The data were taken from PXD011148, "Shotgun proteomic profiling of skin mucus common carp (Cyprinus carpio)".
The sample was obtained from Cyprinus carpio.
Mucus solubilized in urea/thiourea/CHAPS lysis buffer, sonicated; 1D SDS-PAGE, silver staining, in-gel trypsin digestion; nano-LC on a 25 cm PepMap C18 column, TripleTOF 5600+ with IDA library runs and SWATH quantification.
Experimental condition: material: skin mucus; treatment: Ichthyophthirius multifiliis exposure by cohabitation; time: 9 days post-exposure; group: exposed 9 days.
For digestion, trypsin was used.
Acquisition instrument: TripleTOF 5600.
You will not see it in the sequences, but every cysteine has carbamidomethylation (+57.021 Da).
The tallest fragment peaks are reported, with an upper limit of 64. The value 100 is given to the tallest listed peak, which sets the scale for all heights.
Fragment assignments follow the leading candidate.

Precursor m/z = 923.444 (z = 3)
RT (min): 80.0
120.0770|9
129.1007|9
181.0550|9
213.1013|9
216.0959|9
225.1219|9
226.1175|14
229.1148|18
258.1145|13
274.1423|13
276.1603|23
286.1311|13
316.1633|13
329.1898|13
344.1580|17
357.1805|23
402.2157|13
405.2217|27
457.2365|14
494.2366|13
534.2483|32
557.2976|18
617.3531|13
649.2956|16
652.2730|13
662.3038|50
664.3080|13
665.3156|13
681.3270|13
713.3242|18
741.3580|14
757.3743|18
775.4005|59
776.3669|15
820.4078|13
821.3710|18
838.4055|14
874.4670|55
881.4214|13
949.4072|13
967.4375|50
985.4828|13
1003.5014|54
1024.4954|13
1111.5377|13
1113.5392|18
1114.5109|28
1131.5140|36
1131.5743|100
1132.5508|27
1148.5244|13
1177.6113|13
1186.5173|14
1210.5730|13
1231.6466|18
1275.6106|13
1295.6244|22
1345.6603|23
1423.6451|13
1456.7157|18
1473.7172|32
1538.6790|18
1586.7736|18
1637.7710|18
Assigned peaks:
ion	m/z
y4	534.2483
y5 +Q	662.3038
y6 +L	775.4005
y7 +V	874.4670
y8 +E	1003.5014
y9 +Q	1131.5743
y11 +DV	1345.6603
y12 +Q	1473.7172
y13 +L	1586.7736
b8	838.4055
b9 +E	967.4375
b12 +SQL	1295.6244
b13 +Q	1423.6451
b14 +D	1538.6790
b15 +V	1637.7710
y6-H2O	757.3743
y8-H2O	985.4828
y9-H2O	1113.5392
y12-NH3	1456.7157
b8-NH3	821.3710
b9-H2O	949.4072
int SQ	216.0959
int SSV	274.1423
Best hit: ASKDYSSVESQLQDVQEVLQEETR
P(correct): 99%
Modifications: none | Molecular formula: C115H186N32O47 | Monoisotopic mass: 2767.3148 Da | Matched intensity: 52% | Bond coverage: 12 of 23 | Neutral mass: 2767.310 Da